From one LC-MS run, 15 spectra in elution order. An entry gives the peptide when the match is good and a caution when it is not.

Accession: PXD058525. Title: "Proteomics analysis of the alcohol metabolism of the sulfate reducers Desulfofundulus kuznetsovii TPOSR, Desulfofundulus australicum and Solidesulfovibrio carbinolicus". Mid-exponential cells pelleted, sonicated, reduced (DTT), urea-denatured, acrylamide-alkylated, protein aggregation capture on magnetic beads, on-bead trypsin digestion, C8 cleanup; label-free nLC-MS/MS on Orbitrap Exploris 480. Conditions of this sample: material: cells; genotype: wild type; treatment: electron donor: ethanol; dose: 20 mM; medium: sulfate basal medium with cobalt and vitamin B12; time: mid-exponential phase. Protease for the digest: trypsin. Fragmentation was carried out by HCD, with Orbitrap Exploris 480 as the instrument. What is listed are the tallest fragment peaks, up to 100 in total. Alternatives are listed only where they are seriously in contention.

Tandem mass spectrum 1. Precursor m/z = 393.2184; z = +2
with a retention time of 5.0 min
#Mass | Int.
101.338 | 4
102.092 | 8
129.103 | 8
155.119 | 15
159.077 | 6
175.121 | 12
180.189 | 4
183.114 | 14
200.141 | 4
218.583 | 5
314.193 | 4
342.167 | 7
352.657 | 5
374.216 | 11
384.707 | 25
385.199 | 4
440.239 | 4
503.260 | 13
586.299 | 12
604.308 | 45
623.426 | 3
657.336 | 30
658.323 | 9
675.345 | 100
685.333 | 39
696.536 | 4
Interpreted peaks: 657.336 = y6, 384.707 = precursor-17^2, 175.121 = y1
First choice: KNPSPSR
Confidence: 0.40

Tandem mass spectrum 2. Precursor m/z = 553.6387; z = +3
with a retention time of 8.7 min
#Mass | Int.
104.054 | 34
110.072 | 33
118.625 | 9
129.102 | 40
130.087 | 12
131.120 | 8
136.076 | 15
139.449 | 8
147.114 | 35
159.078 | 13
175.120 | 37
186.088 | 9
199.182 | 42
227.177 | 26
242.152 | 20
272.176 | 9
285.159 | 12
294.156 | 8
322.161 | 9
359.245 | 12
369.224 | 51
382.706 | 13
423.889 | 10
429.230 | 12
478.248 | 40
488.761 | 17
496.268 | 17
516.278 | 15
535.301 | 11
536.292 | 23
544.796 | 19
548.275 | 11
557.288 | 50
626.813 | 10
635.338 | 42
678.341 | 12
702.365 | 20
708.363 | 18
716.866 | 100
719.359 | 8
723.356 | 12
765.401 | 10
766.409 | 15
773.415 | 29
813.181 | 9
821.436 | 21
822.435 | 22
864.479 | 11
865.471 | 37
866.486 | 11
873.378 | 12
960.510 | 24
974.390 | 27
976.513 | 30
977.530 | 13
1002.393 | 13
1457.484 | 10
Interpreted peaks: 716.866 = y13^2, 557.288 = y10^2, 635.338 = y12^2, 199.182 = a2, 478.248 = y13^3, 175.120 = y1, 110.072 = imm(H), 976.513 = y9, 773.415 = y14^2, 227.177 = b2, 536.292 = y5-17, 544.796 = b10-18^2, 708.363 = y13-17^2, 488.761 = y9^2, 136.076 = imm(Y), 159.078 = int(GT), 359.245 = y3, 548.275 = y10-18^2, 626.813 = y12-17^2, 294.156 = int(GVH)
First choice: ILYGVHGTQHGHAIR
Confidence: 0.95
Calculated monoisotopic mass: 1657.8801 Da
Mass error: +8.5 ppm

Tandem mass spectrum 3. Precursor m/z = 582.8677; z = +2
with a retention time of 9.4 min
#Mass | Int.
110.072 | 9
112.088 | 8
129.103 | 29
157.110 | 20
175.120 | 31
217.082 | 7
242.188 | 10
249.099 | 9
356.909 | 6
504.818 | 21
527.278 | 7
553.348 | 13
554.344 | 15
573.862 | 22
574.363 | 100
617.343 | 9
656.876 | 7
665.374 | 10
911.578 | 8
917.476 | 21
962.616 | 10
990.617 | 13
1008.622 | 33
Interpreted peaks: 574.363 = precursor-17^2, 1008.622 = y9, 175.120 = y1, 573.862 = precursor-18^2, 504.818 = y9^2, 157.110 = y1-18, 990.617 = b9, 962.616 = a9, 665.374 = b6, 112.088 = imm(R-17), 911.578 = y8
First choice: RPPKGELVLR
Confidence: 0.90
Calculated monoisotopic mass: 1163.7139 Da
Mass error: +6.0 ppm

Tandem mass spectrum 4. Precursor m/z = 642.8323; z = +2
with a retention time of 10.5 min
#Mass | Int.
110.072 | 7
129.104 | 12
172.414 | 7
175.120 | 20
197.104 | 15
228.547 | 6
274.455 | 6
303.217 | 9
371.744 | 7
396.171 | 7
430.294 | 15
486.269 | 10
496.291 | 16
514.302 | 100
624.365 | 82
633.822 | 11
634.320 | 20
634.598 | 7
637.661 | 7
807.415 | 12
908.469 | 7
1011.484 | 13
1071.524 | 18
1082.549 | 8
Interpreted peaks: 175.120 = y1, 634.320 = precursor-17^2, 1071.524 = y10, 197.104 = b2-17, 1011.484 = b10, 807.415 = y8, 633.822 = precursor-18^2, 908.469 = y9
First choice: GRYTGAAGYNVR
Confidence: 0.90
Calculated monoisotopic mass: 1283.6371 Da
Mass error: +10.1 ppm

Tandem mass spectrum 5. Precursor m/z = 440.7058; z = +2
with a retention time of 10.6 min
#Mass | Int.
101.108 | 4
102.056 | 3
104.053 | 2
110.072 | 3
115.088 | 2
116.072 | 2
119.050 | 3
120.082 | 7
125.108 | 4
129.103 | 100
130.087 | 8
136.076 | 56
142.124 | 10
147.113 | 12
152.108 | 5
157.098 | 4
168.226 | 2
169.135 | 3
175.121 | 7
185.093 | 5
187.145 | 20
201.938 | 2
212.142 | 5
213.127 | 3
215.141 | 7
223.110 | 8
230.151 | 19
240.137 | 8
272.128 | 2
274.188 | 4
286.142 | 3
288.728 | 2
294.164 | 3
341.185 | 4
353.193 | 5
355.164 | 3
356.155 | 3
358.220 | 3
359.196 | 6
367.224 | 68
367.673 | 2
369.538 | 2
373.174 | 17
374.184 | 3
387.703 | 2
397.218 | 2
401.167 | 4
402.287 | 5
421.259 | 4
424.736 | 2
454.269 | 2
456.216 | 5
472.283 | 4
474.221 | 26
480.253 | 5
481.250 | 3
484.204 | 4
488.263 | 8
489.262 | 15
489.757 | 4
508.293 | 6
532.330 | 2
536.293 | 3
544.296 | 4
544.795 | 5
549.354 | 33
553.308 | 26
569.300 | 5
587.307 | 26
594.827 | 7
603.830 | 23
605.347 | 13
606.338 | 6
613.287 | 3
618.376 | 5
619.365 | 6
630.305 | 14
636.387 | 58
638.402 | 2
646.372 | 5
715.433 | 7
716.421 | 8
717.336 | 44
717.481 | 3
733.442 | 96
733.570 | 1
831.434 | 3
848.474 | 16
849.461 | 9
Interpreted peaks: -
First choice: unknown

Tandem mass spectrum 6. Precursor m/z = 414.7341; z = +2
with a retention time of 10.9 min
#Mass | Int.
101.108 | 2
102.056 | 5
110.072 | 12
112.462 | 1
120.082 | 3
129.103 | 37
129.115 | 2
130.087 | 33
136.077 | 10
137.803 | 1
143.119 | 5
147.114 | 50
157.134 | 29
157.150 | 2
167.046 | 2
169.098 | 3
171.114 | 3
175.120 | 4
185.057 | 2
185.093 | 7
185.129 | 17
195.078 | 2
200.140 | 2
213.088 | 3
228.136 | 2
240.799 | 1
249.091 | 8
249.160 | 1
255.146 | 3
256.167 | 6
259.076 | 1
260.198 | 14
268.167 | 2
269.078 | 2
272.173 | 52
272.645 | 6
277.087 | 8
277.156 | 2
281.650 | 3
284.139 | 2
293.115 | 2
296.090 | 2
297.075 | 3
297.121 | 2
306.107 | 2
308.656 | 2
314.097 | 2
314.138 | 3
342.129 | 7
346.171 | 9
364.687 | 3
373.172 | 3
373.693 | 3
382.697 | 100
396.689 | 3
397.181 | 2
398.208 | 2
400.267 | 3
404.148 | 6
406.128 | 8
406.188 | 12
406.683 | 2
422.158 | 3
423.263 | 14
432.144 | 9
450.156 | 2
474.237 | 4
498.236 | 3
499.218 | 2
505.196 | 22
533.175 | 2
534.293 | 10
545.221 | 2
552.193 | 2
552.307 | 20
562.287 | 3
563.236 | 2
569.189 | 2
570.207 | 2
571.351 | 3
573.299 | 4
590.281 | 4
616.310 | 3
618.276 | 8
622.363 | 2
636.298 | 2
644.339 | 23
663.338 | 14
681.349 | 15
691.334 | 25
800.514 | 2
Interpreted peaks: 272.173 = y2, 157.134 = a2, 644.339 = y6, 185.129 = b2, 256.167 = b3, 573.299 = y5, 175.120 = y1, 474.237 = y4, 255.146 = y2-17, 129.115 = imm(R)
First choice: AIAVSDPR
Confidence: 0.70

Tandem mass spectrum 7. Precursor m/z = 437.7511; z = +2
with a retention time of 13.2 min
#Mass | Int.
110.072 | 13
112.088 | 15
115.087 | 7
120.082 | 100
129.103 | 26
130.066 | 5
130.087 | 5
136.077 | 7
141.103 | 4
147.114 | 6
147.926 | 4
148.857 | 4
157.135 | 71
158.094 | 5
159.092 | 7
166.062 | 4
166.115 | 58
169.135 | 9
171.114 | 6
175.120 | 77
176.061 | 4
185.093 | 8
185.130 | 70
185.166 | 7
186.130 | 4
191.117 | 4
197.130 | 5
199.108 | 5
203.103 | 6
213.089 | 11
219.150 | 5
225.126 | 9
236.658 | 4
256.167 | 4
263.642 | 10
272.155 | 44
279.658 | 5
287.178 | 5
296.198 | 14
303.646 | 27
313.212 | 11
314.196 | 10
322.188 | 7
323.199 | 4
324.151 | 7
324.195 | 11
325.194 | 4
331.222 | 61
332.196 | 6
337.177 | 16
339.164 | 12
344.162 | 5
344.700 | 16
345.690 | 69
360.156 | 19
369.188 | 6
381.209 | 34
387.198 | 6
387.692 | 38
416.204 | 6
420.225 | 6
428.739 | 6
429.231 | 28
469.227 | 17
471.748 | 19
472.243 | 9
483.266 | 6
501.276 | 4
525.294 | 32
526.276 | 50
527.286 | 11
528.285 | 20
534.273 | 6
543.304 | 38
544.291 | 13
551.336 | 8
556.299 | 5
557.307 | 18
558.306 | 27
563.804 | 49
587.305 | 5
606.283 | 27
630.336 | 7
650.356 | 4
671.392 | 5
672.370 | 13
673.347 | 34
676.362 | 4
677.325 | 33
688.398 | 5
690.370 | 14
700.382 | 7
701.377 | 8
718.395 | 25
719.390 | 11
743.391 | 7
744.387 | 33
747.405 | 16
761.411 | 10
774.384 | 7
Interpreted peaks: 120.082 = imm(F), 175.120 = y1, 157.135 = a2, 185.130 = b2, 345.690 = y5^2, 331.222 = y2, 272.155 = y4^2, 543.304 = y4, 381.209 = y6^2, 673.347 = y5-17, 744.387 = y6-17, 525.294 = y4-18, 360.156 = int(FPD), 337.177 = y5-17^2, 112.088 = imm(R-17), 690.370 = y5, 313.212 = y2-18, 213.089 = int(PD), 314.196 = y2-17, 263.642 = y4-17^2, 761.411 = y6, 185.093 = int(PD-28), 700.382 = b6, 332.196 = b3, 369.188 = int(PDR), 158.094 = y1-17, 186.130 = b2 isotope
First choice: LAFPDRR
Confidence: 0.40

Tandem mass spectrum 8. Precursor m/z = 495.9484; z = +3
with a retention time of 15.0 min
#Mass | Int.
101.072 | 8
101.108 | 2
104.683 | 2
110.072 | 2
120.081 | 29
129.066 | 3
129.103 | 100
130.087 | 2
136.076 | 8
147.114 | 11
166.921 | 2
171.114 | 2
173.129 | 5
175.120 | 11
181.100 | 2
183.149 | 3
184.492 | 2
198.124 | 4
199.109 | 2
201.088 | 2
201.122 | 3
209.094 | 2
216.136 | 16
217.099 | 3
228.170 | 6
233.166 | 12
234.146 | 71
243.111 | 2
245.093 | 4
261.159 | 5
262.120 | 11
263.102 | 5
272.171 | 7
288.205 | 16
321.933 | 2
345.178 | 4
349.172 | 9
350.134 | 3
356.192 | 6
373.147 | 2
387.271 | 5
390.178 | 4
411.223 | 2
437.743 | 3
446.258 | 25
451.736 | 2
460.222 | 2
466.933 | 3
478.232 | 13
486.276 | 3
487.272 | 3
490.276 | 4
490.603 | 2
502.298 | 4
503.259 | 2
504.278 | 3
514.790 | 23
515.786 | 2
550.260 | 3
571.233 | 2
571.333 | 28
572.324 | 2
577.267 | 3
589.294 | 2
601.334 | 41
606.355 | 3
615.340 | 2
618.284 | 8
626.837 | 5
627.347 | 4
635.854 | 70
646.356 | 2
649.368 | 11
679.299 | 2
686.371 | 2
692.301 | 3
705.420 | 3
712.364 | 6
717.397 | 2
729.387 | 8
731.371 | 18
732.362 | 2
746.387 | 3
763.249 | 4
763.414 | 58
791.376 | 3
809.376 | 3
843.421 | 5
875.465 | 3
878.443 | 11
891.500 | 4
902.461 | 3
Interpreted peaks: 635.854 = y11^2, 571.333 = y10^2, 514.790 = y9^2, 216.136 = b2, 175.120 = y1, 627.347 = y11-17^2, 198.124 = b2-18, 345.178 = b3, 486.276 = y8^2, 199.109 = b2-17, 101.108 = imm(K)
First choice: SKEIGPVREIAMR
Confidence: 0.95
Calculated monoisotopic mass: 1484.8133 Da
Mass error: +6.7 ppm
Probable second peptide in the scan: VKNFDVIR, 2+, precursor 495.79. Ions: 228.170 = b2, 288.205 = y2, 387.271 = y3, 502.298 = y4, 649.368 = y5, 763.414 = y6

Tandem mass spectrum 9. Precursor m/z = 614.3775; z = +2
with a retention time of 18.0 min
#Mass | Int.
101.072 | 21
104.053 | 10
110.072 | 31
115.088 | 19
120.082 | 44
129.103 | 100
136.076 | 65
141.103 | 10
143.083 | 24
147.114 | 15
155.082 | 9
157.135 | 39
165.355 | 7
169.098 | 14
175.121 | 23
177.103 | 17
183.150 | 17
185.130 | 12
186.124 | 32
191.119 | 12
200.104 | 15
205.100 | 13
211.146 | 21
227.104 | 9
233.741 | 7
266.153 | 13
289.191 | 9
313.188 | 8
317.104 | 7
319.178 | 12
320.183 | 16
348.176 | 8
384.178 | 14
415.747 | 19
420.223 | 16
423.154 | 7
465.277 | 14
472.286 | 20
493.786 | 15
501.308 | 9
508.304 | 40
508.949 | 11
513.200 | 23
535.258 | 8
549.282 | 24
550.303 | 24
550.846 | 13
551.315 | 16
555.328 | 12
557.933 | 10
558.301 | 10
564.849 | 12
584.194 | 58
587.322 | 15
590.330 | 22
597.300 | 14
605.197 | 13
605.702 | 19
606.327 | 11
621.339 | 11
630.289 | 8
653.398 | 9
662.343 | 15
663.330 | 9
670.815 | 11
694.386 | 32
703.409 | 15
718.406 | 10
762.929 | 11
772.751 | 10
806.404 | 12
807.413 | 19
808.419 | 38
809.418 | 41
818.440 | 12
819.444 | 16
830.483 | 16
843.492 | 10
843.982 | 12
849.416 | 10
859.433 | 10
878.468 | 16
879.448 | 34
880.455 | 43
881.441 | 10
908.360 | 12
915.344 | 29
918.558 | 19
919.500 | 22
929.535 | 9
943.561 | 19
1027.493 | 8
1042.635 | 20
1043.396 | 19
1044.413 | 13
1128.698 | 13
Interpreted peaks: -
First choice: none found

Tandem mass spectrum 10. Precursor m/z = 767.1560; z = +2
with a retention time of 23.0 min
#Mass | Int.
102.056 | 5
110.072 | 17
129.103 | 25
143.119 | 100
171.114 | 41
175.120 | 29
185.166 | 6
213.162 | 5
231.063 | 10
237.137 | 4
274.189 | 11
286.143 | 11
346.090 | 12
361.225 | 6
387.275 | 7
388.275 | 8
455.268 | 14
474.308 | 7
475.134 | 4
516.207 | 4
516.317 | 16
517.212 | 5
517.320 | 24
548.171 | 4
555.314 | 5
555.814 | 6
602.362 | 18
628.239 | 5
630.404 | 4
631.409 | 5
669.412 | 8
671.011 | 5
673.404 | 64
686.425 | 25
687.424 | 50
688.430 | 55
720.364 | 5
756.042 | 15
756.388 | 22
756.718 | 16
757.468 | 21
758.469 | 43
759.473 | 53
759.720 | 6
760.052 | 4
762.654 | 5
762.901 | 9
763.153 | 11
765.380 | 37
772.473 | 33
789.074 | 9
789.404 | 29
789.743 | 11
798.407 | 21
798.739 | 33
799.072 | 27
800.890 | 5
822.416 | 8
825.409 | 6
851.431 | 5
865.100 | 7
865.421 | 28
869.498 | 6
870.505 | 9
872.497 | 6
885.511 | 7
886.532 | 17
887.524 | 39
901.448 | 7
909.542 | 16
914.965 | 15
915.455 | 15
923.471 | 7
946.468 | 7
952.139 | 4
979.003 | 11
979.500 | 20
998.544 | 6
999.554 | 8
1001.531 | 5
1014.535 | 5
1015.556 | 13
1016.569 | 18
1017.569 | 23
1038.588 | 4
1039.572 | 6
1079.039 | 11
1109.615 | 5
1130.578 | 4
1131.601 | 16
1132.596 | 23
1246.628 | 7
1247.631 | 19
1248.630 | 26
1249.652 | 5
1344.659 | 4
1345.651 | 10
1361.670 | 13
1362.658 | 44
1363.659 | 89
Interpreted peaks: -
First choice: no reliable match

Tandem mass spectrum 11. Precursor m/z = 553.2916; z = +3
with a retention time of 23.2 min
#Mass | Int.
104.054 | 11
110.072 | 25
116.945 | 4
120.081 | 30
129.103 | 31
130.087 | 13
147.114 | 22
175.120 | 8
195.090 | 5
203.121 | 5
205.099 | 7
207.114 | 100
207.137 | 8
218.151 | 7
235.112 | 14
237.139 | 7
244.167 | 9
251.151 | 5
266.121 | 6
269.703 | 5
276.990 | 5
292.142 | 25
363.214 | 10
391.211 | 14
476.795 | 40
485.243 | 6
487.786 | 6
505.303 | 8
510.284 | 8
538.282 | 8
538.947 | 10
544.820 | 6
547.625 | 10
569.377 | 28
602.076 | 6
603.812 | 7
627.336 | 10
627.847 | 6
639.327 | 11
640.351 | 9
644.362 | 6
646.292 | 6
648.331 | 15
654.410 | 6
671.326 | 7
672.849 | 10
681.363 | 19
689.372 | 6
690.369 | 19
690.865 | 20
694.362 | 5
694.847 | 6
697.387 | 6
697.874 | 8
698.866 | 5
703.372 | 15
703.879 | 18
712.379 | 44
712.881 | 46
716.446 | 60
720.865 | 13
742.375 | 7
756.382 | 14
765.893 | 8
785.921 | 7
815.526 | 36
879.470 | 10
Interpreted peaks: -
First choice: unassigned

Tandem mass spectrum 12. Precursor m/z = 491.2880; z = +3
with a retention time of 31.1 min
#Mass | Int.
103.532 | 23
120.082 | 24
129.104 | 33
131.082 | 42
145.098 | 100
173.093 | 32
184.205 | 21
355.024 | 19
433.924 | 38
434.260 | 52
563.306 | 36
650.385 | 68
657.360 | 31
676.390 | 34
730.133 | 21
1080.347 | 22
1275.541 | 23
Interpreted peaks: 145.098 = a2, 650.385 = y12^2, 434.260 = y12^3 isotope, 433.924 = y12^3, 563.306 = y5, 676.390 = y6, 129.104 = y1-18, 173.093 = b2
First choice: TAPDLGKIITDSIK
Confidence: 0.60

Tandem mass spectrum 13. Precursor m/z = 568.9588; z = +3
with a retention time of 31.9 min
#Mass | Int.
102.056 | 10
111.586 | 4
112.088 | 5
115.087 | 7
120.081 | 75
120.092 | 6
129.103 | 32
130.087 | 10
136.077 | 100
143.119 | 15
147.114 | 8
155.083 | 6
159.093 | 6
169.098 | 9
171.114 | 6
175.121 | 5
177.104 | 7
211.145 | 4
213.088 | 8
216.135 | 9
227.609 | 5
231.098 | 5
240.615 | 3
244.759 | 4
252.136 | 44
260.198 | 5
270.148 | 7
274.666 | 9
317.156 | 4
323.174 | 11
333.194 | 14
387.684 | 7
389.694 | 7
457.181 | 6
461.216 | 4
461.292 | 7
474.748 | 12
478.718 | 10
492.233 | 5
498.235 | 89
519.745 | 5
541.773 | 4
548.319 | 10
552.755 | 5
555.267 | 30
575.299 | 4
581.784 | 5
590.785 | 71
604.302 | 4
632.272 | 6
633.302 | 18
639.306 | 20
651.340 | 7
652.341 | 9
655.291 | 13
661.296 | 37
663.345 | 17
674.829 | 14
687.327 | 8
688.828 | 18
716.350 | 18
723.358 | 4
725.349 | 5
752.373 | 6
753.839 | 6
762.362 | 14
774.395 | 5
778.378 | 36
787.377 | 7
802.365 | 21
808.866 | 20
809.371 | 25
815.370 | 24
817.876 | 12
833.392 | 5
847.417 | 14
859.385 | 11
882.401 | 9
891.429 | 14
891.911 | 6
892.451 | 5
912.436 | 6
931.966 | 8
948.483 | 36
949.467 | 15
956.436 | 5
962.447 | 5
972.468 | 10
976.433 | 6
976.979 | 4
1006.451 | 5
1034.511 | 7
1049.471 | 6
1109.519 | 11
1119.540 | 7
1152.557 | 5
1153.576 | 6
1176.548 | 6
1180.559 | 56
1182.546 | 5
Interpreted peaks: -
First choice: not identified

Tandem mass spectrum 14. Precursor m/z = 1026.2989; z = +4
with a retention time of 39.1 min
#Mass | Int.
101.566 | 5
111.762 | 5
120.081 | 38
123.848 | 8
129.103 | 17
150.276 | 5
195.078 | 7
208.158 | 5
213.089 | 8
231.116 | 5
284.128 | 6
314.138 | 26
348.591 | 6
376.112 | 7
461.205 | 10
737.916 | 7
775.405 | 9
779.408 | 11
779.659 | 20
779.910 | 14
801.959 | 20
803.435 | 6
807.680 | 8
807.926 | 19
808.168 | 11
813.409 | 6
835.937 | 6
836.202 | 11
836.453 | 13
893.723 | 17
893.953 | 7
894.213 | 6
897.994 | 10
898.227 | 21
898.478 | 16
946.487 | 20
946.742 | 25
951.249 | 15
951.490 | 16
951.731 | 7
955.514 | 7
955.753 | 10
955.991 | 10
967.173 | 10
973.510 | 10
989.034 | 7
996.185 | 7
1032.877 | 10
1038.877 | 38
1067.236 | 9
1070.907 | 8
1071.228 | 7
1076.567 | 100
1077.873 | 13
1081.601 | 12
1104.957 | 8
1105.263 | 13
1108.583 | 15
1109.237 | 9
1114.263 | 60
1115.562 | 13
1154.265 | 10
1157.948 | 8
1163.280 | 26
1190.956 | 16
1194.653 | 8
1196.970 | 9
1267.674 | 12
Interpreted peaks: -
First choice: no confident match

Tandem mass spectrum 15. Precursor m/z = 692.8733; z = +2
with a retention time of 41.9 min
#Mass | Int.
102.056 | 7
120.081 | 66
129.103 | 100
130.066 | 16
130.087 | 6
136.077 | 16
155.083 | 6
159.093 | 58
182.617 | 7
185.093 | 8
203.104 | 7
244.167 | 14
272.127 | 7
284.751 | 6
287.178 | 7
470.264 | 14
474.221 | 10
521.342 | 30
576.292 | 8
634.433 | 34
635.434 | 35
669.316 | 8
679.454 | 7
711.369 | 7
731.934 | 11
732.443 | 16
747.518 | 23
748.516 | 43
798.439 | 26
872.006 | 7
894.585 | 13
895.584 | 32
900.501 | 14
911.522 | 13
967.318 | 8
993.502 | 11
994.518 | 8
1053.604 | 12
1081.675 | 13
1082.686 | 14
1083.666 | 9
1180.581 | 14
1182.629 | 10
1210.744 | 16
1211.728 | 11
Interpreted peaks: -
First choice: no peptide assigned